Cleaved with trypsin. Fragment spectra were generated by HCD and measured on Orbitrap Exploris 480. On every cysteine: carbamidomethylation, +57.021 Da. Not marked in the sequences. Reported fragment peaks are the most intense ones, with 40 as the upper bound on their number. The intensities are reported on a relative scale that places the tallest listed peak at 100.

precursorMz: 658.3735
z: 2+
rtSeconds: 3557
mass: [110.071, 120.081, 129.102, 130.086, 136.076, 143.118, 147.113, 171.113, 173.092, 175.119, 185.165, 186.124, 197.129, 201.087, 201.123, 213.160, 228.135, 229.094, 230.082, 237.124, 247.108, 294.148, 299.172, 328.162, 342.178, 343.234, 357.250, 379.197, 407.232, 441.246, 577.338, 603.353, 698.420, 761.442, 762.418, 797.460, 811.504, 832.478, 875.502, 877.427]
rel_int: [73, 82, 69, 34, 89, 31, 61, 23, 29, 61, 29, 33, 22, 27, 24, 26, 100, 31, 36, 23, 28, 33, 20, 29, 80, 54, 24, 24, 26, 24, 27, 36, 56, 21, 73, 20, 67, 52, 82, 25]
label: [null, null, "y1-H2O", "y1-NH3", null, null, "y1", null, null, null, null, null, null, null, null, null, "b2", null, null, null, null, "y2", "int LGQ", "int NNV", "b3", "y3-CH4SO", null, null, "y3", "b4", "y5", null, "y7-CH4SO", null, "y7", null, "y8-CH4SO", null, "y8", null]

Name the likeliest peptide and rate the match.
INNVLGQGLLM[Oxidation]K
Chance of being right: 0.99